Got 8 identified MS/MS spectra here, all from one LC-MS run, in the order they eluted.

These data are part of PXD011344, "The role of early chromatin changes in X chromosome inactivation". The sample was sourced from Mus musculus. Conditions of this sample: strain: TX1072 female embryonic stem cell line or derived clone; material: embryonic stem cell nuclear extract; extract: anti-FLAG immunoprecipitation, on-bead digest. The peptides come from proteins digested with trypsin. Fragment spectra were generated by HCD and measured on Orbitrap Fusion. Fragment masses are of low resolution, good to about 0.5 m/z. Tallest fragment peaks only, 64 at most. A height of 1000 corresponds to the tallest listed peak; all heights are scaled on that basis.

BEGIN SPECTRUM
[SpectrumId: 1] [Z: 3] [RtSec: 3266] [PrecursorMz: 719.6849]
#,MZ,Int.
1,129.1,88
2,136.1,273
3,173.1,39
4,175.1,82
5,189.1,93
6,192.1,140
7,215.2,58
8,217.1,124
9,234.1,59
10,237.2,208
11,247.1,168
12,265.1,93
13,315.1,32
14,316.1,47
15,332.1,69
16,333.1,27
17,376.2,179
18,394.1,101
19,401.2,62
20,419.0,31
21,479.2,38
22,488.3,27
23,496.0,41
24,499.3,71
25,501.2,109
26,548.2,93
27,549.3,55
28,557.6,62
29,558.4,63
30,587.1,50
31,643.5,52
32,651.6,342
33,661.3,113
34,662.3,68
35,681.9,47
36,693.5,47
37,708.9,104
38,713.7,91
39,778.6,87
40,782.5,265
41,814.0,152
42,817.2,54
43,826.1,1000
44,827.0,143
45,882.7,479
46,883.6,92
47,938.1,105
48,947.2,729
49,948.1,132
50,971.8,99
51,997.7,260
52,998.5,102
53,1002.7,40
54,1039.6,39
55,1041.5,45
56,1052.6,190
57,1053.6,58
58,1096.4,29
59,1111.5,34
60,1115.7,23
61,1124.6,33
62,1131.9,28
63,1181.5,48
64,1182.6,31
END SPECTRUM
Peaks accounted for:
mz,ion
136.1,immonium Y
175.1,y1
237.2,a2
247.1,b2-H2O
265.1,b2
376.2,b3-H2O
394.1,b3
479.2,a4
548.2,y5
587.1,y10++
651.6,y11++
661.3,y6
708.9,y12++
713.7,prec-H2O+++
782.5,y13++
826.1,y14++
882.7,y15++
938.1,y16-H2O++
947.2,y16++
997.7,y17++
Match: YTEISFDERNQIIGANMR
Conf.: confident, 99%
Calculated mass: 2156.0321 Da
Mass error: +0.4 ppm
Backbone bonds with an ion: 11 of 17
Stretches of unproven order: R9-I12, G14-M17

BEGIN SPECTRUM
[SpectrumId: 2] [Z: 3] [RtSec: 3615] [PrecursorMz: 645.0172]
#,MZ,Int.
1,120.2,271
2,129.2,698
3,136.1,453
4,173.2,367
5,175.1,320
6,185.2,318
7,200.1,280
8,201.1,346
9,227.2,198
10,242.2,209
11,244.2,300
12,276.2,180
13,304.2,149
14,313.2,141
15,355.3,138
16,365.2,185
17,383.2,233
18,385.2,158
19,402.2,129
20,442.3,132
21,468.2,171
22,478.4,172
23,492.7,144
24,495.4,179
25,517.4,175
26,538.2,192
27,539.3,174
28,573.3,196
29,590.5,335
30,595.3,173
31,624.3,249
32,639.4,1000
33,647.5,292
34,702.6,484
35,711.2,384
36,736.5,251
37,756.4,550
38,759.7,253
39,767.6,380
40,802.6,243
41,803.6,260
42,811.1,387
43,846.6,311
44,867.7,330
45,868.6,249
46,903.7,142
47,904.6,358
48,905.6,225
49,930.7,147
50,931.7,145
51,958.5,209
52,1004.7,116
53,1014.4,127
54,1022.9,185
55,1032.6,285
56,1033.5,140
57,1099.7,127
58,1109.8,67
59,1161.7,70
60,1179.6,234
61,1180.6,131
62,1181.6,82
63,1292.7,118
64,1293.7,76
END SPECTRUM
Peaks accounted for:
mz,ion
120.2,immonium F
175.1,y1
200.1,b2
304.2,y2
313.2,b3
383.2,b4-NH3
442.3,b8-H2O++
495.4,b5-H2O
590.5,y9++
639.4,prec-H2O+++
711.2,y11++
736.5,b7-H2O
767.6,y12++
811.1,y13++
867.7,y14++
904.6,y7
905.6,y7 M+1
1032.6,y8
1033.5,y8 M+1
1161.7,y9-H2O
1179.6,y9
1180.6,y9 M+1
1292.7,y10
1293.7,y10 M+1
Match: QALSLQLFQTEEKIER
Conf.: confident, 99%
Calculated mass: 1932.0316 Da
Mass error: -1.0 ppm
Backbone bonds with an ion: 10 of 15
Stretches of unproven order: Q1-A2, T10-I14

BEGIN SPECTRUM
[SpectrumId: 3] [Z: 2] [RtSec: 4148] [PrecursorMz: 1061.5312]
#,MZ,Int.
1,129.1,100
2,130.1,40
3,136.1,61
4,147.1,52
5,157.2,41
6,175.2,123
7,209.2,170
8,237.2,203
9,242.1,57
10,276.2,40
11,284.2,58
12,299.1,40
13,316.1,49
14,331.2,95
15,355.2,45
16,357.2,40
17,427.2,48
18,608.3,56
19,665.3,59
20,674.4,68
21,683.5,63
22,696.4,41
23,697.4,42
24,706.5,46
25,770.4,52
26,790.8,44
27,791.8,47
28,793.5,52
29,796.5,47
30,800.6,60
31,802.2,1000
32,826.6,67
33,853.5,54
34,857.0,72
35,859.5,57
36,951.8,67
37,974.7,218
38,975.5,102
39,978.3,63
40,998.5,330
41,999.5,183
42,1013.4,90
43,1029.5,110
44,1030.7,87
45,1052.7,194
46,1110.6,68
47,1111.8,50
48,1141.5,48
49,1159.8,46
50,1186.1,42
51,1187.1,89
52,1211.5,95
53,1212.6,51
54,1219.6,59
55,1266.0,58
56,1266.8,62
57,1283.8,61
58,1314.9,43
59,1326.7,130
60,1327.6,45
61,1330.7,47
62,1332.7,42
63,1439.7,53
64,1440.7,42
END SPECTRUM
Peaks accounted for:
mz,ion
136.1,immonium Y
157.2,y1-H2O
175.2,y1
209.2,a2
237.2,b2
665.3,b6-H2O
683.5,b6
796.5,b7
853.5,y7
974.7,b17++
1052.7,prec-H2O++
1110.6,y9
1111.8,y9 M+1
1141.5,b10
1211.5,y10
1212.6,y10 M+1
1326.7,y11
1327.6,y11 M+1
1439.7,y12
1440.7,y12 M+1
Match: HVTMTLLDTEQSYVESLR
Conf.: probable, 90%
Calculated mass: 2121.0412 Da
Mass error: +3.1 ppm
Backbone bonds with an ion: 8 of 17
Stretches of unproven order: H1-V2, T3-L6, S12-L17

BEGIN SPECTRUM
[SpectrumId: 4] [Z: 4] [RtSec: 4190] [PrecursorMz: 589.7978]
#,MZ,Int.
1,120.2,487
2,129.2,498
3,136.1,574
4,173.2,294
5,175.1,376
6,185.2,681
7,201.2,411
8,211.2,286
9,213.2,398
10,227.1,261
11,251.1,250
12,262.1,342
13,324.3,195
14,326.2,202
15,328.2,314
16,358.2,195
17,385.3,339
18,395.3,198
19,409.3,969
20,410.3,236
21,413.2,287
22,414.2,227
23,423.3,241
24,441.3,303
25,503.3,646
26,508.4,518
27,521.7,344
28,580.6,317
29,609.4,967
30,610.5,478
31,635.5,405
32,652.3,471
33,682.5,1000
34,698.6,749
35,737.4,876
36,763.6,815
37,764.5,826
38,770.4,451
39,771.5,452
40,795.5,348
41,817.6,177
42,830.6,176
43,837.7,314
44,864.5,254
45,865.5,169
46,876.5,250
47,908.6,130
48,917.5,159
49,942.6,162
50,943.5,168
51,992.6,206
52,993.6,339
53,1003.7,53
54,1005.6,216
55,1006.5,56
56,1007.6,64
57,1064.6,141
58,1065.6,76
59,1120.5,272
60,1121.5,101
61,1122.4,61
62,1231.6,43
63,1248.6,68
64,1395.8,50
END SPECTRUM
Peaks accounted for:
mz,ion
120.2,immonium F
129.2,b2++ or y1-H2O
326.2,a3
413.2,b10+++
503.3,y8++
698.6,y11++
763.6,y6 or y12++
830.6,b7
837.7,y13++
876.5,y7
943.5,b8-H2O
1005.6,y8
1006.5,y8 M+1
1120.5,y9
1121.5,y9 M+1
1231.6,y10-NH3
1248.6,y10
1395.8,y11
Match: KKPDITFMFQDEIEDCLRK
Conf.: confident, 99%
Calculated mass: 2355.1603 Da
Mass error: +0.8 ppm
Backbone bonds with an ion: 7 of 18
Stretches of unproven order: K1-T6, I13-K19

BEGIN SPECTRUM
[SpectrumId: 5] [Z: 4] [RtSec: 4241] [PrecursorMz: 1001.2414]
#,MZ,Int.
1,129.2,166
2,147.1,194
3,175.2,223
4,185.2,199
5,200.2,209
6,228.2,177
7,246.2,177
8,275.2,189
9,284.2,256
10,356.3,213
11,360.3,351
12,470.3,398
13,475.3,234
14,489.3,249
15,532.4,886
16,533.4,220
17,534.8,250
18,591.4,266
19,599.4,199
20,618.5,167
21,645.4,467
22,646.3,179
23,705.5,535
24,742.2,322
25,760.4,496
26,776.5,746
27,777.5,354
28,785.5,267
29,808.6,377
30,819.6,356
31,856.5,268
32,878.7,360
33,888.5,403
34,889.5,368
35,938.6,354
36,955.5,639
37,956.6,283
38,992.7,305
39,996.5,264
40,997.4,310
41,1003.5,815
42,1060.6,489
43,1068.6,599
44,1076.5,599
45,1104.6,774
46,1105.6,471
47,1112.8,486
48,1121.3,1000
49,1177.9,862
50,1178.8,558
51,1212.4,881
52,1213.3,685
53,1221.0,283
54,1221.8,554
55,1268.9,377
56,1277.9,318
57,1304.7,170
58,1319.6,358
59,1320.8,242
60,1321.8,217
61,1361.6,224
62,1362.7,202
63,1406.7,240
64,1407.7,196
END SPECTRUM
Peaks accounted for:
mz,ion
129.2,y1-H2O
147.1,y1
185.2,b2
275.2,y2
284.2,b3
470.3,b5
489.3,y4
534.8,b10++
618.5,y5
705.5,y6
776.5,y7
777.5,y7 M+1
785.5,b22+++
878.7,b16++
889.5,y8
938.6,b27+++
1003.5,y9
1060.6,y10
1068.6,b10
1076.5,b31+++
1121.3,b21++
1177.9,b22++
1221.0,b23++
1277.9,b24++
1304.7,y12
1361.6,y13
1362.7,y13 M+1
Match: SPVVSCELRPSTFHSQPDSSVLSLSGDEGNLASETLQK
Conf.: confident, 99%
Calculated mass: 4000.9324 Da
Mass error: +1.0 ppm
Backbone bonds with an ion: 21 of 37
Stretches of unproven order: S1-P2, V4-S5, C6-P10, S11-Q16, P17-V21, T35-L36

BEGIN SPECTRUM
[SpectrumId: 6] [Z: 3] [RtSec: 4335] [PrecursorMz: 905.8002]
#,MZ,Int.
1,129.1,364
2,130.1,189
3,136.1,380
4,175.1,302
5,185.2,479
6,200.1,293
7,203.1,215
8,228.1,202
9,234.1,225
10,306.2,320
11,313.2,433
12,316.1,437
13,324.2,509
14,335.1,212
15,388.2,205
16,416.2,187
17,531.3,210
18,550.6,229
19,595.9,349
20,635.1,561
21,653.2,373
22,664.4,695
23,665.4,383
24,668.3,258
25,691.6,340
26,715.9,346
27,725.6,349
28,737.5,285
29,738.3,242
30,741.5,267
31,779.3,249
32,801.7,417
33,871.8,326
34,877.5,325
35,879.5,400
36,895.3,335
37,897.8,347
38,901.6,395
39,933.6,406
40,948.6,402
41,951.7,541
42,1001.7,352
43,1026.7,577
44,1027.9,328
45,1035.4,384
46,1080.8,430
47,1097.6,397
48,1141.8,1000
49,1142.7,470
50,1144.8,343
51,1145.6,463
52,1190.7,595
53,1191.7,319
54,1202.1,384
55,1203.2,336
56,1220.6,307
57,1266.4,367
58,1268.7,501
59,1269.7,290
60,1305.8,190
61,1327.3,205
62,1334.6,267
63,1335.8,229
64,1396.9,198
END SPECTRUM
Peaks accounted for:
mz,ion
129.1,b2
136.1,immonium Y
175.1,y1
234.1,y3++
388.2,a5
416.2,b5
664.4,y5
665.4,y5 M+1
668.3,b14++
691.6,y12++
737.5,b8
779.3,y6
933.6,y17++
1026.7,b21++
1035.4,b11
1268.7,y11
1269.7,y11 M+1
1334.6,b14
Match: AGTDAAHLLGQGIEIPAHALDPTYQR
Conf.: probable, 90%
Calculated mass: 2714.3776 Da
Mass error: +0.4 ppm
Backbone bonds with an ion: 11 of 25
Stretches of unproven order: A1-G2, T3-A5, A6-L8, G10-Q11, G12-E14, P16-L20, P22-T23, Y24-Q25

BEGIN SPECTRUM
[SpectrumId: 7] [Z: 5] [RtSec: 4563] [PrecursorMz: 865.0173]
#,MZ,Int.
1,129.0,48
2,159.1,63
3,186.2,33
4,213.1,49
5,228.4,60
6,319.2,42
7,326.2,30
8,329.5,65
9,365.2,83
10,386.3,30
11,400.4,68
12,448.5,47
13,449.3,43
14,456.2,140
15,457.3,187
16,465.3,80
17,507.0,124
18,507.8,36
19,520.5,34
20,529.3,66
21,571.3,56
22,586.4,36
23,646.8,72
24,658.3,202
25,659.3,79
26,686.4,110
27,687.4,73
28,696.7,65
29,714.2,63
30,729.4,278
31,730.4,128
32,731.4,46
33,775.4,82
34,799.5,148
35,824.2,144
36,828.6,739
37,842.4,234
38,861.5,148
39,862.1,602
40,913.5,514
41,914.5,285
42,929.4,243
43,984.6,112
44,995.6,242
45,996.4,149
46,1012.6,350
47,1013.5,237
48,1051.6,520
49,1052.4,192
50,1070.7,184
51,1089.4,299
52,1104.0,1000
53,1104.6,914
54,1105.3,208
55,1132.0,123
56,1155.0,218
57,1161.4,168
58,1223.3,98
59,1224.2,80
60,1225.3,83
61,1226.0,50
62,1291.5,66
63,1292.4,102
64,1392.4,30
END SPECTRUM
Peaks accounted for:
mz,ion
319.2,y3
365.2,y7++
400.4,b7++
456.2,y4
457.3,b8++
465.3,y9++
507.0,b9++
529.3,y10++
571.3,y5
658.3,y6
659.3,y6 M+1
686.4,b6
729.4,y7
730.4,y7 M+1
799.5,b7
842.4,y8
913.5,b8
914.5,b8 M+1
929.4,y9
984.6,a9
995.6,b9-NH3 or y28+++
1012.6,b9
1013.5,b9 M+1
1051.6,y19++ or b29+++
1104.0,y31+++
1223.3,y23++
1291.5,y24++
Match: DERATLLNVPDLSDSIHSANASERDDISEIQSLASDHSGR
Conf.: probable, 90%
Calculated mass: 4320.0490 Da
Mass error: +0.2 ppm
Backbone bonds with an ion: 14 of 39
Stretches of unproven order: D1-L6, P10-I16, S18-I30, S38-R40

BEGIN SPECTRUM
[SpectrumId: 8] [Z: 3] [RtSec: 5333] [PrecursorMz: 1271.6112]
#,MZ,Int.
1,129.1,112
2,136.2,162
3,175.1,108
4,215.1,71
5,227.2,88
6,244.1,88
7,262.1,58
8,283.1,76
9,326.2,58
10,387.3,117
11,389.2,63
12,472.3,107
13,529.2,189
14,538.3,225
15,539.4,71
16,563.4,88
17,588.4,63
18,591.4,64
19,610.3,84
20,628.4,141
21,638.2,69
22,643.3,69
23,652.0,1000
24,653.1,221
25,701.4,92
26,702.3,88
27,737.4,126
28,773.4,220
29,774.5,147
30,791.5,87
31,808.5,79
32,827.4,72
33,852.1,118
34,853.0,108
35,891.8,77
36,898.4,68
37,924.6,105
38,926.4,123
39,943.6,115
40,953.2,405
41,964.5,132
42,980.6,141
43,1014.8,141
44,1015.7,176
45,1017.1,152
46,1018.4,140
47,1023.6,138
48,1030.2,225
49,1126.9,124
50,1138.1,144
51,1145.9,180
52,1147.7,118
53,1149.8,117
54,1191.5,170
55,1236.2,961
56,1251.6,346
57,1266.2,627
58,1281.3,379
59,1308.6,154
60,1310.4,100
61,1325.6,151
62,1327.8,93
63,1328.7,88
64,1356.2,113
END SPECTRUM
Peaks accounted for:
mz,ion
129.1,a1
136.2,immonium Y
175.1,y1
244.1,y2-H2O
262.1,y2
387.3,b6++
472.3,b8++
529.2,b4
538.3,y4
539.4,y4 M+1
588.4,y11-H2O++
652.0,b11++
737.4,b13++
773.4,b6
827.4,b7-NH3
852.1,b15++
924.6,y8
926.4,b8-NH3
943.6,b8
953.2,b17++
1023.6,y9
1030.2,b19-H2O++
Match: RRTDEDAVLMDGLTESDTASVNENGLVTVADYISR
Conf.: probable, 90%
Calculated mass: 3811.8170 Da
Mass error: -1.4 ppm
Backbone bonds with an ion: 12 of 34
Stretches of unproven order: R1-D4, E5-D6, A7-V8, L9-D11, G12-L13, T14-E15, S16-D17, T18-L26, T28-D31, Y32-I33